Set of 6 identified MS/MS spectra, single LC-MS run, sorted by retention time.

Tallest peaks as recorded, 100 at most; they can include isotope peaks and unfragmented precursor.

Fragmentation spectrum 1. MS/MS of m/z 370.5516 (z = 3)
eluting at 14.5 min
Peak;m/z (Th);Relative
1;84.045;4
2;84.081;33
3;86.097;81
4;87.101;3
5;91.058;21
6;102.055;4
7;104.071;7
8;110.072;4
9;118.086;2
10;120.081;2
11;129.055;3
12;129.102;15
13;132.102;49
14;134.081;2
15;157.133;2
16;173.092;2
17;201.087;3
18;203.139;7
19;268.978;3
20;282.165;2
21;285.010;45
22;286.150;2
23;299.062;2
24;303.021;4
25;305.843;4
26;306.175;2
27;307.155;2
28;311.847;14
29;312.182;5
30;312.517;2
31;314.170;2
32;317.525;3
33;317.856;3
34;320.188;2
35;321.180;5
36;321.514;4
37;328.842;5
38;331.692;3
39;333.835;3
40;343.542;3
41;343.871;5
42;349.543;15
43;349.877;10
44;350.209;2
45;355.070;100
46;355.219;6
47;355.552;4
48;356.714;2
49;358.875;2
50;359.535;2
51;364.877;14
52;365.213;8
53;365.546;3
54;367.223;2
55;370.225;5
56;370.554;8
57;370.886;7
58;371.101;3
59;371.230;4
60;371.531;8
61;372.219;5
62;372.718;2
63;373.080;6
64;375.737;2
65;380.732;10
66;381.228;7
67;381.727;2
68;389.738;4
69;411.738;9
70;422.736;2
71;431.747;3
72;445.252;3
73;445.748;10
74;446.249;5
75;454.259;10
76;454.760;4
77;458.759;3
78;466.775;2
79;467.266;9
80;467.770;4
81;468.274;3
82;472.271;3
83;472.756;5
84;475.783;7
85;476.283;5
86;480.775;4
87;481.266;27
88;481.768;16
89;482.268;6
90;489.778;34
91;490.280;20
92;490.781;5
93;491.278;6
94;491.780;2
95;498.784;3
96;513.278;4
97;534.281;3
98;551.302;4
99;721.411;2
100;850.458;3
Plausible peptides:
1. KERHKVEAL | almost certain, 99%
Modified residues: none
Molecular formula: C48H84N16O14
Protein match: Ubinuclein-1 (UBN1, Q9NPG3)
Species: Homo sapiens
Residues the ladder does not order: K1-H4, K5-V6
Interpreted peaks: immonium E-H2O = 84.045 | immonium K-NH3 = 84.081 | immonium L/I = 86.097 | immonium L/I isotope = 87.101 | immonium E = 102.055 | immonium H = 110.072 | y1 = 132.102 | int(EA-CO) = 173.092 | int(EA) = 201.087 | y2 = 203.139 | int(ER) = 286.150 | y3-H2O = 314.170 | b5-NH3++ = 331.692 | parent-NH3+++ = 364.877 | parent-NH3+++ isotope = 365.213 | parent-NH3+++ 2nd isotope = 365.546 | parent+++ = 370.554 | parent+++ isotope = 370.886 | b6-H2O++ = 380.732 | b6-NH3++ = 381.228 | b6-NH3++ isotope = 381.727 | b6++ = 389.738 | b7-H2O++ = 445.252 | b7-NH3++ = 445.748 | b7-NH3++ isotope = 446.249 | b7++ = 454.259 | b7++ isotope = 454.760 | b8-H2O++ = 480.775 | b8-NH3++ = 481.266 | b8-NH3++ isotope = 481.768 | b8-NH3++ 2nd isotope = 482.268 | b8++ = 489.778 | b8++ isotope = 490.280 | b8++ 2nd isotope = 490.781 | b4-NH3 = 534.281 | b4 = 551.302

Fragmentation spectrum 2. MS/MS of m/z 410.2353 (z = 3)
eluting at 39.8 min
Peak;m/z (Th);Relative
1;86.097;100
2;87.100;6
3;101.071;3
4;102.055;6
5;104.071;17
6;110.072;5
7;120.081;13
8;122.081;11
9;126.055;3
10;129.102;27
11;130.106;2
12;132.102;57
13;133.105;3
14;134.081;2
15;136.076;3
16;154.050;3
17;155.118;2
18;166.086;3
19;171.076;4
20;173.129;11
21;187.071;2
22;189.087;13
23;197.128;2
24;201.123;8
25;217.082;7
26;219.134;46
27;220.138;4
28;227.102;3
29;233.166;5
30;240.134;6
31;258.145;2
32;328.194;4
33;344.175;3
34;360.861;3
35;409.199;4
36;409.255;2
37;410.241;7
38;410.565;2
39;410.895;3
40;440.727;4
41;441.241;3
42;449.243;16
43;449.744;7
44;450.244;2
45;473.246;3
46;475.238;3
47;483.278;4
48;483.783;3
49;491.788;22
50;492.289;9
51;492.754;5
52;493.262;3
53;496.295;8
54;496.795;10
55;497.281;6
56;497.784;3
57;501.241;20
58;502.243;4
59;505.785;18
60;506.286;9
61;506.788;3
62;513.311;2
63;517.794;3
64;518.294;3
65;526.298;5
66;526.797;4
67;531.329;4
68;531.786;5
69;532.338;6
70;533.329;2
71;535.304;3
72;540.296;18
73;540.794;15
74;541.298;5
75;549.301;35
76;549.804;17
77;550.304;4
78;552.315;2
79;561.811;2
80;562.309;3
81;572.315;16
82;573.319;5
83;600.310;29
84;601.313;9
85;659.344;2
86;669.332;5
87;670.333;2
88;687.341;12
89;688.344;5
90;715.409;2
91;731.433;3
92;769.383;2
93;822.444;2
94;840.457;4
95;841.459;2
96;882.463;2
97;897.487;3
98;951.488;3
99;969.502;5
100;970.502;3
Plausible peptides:
1. KEKERPEISL | highly likely, 90%
Modified residues: none
Molecular formula: C53H93N15O18
Residues the ladder does not order: K1-E2, K3-E7
Interpreted peaks: immonium L/I = 86.097 | immonium L/I isotope = 87.100 | immonium E = 102.055 | y1 = 132.102 | y1 isotope = 133.105 | y2-H2O = 201.123 | y2 = 219.134 | y2 isotope = 220.138 | int(PE) = 227.102 | b2-H2O = 240.134 | b2 = 258.145 | b7-NH3++ = 440.727 | b7++ = 449.243 | b7++ isotope = 449.744 | b7++ 2nd isotope = 450.244 | b8++ = 505.785 | b8++ isotope = 506.286 | b8++ 2nd isotope = 506.788 | b9++ = 549.301 | b9++ isotope = 549.804 | b9++ 2nd isotope = 550.304 | b7 = 897.487

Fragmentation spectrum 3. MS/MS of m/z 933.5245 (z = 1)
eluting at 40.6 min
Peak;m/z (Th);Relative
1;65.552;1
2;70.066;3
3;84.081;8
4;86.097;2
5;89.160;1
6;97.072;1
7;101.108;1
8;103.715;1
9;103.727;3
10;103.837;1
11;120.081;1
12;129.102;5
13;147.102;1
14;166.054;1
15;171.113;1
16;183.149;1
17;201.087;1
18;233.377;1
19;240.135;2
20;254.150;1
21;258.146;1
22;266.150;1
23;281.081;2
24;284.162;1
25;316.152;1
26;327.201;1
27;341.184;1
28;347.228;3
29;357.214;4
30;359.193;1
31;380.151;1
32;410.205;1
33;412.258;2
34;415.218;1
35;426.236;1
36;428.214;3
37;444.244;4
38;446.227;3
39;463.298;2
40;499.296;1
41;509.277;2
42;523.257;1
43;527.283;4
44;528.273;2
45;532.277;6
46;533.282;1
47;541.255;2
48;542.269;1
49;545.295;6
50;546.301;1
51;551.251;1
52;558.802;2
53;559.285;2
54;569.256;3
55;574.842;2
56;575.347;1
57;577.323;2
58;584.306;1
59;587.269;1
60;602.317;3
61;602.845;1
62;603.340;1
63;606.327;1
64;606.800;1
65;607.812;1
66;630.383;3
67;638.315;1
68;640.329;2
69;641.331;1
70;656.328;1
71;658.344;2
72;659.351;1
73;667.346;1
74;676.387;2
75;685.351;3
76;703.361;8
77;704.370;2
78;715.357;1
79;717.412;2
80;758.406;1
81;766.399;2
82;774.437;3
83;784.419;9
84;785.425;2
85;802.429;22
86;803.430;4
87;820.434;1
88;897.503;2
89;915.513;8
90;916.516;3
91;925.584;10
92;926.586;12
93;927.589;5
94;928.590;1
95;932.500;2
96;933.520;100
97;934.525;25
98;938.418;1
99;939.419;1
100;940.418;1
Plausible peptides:
1. KEVSTGTVL | almost certain, 99%
Modified residues: none
Molecular formula: C40H72N10O15
Protein match: Filamin-A-interacting protein 1 (FILIP1, Q7Z7B0)
Species: Homo sapiens
Residues the ladder does not order: K1-E2
Interpreted peaks: immonium K-NH3 = 84.081 | immonium L/I = 86.097 | a1 = 101.108 | b2 = 258.146 | int(EVS) = 316.152 | b3 = 357.214 | int(TGTV) = 359.193 | b4-H2O = 426.236 | b4 = 444.244 | b5-H2O = 527.283 | b5-NH3 = 528.273 | b5 = 545.295 | b5 isotope = 546.301 | y6 = 577.323 | b6-H2O = 584.306 | b6 = 602.317 | y7 = 676.387 | b7-H2O = 685.351 | b7 = 703.361 | b7 isotope = 704.370 | a8 = 774.437 | b8-H2O = 784.419 | b8-H2O isotope = 785.425 | b8 = 802.429 | b8 isotope = 803.430 | parent-H2O = 915.513 | parent-H2O isotope = 916.516

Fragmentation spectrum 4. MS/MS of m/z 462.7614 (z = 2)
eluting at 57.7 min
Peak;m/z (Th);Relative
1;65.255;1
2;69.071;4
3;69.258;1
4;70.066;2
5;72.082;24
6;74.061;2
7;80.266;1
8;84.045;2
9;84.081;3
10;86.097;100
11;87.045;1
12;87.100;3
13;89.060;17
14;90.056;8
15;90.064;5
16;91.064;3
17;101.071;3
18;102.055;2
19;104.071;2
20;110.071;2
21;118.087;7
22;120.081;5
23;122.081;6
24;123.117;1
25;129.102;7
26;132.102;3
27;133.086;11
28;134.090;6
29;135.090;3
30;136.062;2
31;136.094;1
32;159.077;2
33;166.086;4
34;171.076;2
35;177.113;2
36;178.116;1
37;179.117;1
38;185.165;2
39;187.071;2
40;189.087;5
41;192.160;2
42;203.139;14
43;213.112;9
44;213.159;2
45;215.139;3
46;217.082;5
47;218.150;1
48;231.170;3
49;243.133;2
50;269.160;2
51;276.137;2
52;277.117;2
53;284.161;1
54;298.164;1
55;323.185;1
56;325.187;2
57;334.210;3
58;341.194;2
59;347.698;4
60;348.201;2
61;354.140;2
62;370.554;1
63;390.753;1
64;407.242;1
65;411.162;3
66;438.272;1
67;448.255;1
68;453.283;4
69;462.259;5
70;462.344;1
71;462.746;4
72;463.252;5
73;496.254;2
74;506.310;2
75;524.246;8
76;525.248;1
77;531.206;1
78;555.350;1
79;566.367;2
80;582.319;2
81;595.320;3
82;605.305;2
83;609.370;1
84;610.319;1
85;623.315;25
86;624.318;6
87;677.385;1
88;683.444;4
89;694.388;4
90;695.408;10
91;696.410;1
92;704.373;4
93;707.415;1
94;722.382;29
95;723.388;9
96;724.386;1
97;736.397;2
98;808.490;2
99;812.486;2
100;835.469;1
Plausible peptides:
1. SEHGLVVIA | almost certain, 99%
Modified residues: none
Molecular formula: C41H69N11O13
Protein match: S-formylglutathione hydrolase (ESD, P10768)
Species: Homo sapiens
Residues the ladder does not order: S1-E2
Interpreted peaks: immonium V = 72.082 | immonium E-H2O = 84.045 | immonium L/I = 86.097 | immonium L/I isotope = 87.100 | y1 = 90.056 | immonium E = 102.055 | immonium H = 110.071 | int(LV-CO) = 185.165 | a2 = 189.087 | y2 = 203.139 | int(LV) = 213.159 | b2 = 217.082 | b3 = 354.140 | int(HGLV) = 407.242 | b4 = 411.162 | a5 = 496.254 | b5 = 524.246 | b5 isotope = 525.248 | a6 = 595.320 | b6-H2O = 605.305 | b6 = 623.315 | b6 isotope = 624.318 | a7 = 694.388 | b7-H2O = 704.373 | b7 = 722.382 | b7 isotope = 723.388 | b7 2nd isotope = 724.386 | b8 = 835.469

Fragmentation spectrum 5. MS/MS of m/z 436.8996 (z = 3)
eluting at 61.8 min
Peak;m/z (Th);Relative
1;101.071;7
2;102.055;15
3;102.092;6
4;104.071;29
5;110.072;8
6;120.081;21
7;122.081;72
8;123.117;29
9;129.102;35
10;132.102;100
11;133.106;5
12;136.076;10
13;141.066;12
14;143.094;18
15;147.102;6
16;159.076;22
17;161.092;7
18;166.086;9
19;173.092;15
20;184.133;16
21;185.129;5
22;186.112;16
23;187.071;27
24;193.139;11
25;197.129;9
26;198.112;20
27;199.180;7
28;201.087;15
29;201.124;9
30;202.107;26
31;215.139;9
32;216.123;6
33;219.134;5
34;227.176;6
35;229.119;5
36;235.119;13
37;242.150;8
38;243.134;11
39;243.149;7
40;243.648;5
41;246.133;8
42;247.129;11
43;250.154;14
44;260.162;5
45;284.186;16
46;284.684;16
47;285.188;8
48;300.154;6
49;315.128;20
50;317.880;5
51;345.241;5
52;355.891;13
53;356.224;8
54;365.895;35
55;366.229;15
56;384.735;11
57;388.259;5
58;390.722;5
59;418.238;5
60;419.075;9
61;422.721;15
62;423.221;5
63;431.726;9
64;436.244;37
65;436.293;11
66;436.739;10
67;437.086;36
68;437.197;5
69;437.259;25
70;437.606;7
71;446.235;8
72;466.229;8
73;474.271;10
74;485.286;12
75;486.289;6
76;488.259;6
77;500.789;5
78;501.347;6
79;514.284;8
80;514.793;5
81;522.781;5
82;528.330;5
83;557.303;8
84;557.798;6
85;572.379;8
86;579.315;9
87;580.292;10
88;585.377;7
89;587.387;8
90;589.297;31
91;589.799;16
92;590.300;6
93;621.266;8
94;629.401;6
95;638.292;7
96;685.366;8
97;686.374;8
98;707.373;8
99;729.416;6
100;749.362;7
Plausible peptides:
1. REM[+15.9949]TSKLLSDL | almost certain, 99%
Modified residues: oxidation on M3
Molecular formula: C54H97N15O20S
Protein match: Programmed cell death protein 4 (PDCD4, Q53EL6)
Species: Homo sapiens
Residues the ladder does not order: R1-S5, L8-S9
Interpreted peaks: immonium E = 102.055 | y1 = 132.102 | y1 isotope = 133.106 | y2-H2O = 229.119 | y2 = 247.129 | b7-H2O++ = 422.721 | b7-H2O++ isotope = 423.221 | b7++ = 431.726 | b9-H2O++ = 522.781 | b10-H2O++ = 580.292 | b10++ = 589.297 | b10++ isotope = 589.799 | b10++ 2nd isotope = 590.300 | b5 = 621.266 | b6-CH4SO = 685.366 | b6 = 749.362

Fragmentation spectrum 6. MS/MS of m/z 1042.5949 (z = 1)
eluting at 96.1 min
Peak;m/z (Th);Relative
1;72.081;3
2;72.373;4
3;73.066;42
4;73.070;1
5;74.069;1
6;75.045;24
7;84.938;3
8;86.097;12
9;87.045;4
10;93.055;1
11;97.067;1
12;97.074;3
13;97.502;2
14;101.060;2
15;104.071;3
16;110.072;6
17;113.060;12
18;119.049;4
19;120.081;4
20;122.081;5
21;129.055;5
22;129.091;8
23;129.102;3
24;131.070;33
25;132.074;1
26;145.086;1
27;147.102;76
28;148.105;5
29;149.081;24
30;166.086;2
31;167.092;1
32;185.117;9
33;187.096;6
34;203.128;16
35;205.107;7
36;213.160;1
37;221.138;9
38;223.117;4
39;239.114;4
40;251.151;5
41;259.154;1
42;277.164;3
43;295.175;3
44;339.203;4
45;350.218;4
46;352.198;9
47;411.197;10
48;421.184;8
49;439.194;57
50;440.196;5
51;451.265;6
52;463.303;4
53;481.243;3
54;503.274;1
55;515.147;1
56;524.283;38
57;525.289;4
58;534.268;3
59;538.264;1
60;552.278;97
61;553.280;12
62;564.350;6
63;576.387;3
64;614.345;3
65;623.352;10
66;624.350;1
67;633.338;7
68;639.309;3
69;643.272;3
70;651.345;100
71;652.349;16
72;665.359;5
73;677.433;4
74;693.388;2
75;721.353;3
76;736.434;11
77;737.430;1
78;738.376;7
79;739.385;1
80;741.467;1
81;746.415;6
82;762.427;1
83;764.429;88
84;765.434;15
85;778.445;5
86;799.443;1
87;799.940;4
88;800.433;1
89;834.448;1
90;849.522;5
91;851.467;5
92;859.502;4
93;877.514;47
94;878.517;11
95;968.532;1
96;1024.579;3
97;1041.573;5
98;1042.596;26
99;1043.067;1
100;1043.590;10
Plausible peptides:
1. AETHIVLLF | almost certain, 99%
Modified residues: none
Molecular formula: C50H79N11O13
Protein match: Dolichyl-diphosphooligosaccharide--protein glycosyltransferase subunit MAGT1 (MAGT1, Q9H0U3)
Species: Homo sapiens
Residues the ladder does not order: A1-T3
Interpreted peaks: immonium V = 72.081 | immonium L/I = 86.097 | immonium H = 110.072 | immonium F = 120.081 | y1 = 166.086 | int(IV) = 213.160 | int(TH) = 239.114 | int(HI) = 251.151 | int(HIV) = 350.218 | int(THI) = 352.198 | a4 = 411.197 | b4-H2O = 421.184 | b4 = 439.194 | b4 isotope = 440.196 | int(THIV) = 451.265 | int(HIVL) = 463.303 | int(ETHI) = 481.243 | a5 = 524.283 | a5 isotope = 525.289 | b5-H2O = 534.268 | b5 = 552.278 | b5 isotope = 553.280 | a6 = 623.352 | a6 isotope = 624.350 | b6-H2O = 633.338 | b6 = 651.345 | b6 isotope = 652.349 | a7 = 736.434 | y6 = 741.467 | b7-H2O = 746.415 | b7 = 764.429 | b7 isotope = 765.434 | a8 = 849.522 | b8-H2O = 859.502 | b8 = 877.514 | b8 isotope = 878.517 | parent-H2O = 1024.579 | parent = 1042.596

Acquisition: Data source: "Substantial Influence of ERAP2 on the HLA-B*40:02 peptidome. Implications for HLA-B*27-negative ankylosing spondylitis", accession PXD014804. Sample: Homo sapiens. Conditions of this sample: strain: HMy2.C1R transfected with HLA-B*40:02; material: B lymphoblastoid cells; extract: HLA class I-bound peptides (W6/32 immunoaffinity, acid elution). Prep note: protease digestion skipped. Peptides were fragmented with HCD and the spectra were recorded on Q Exactive.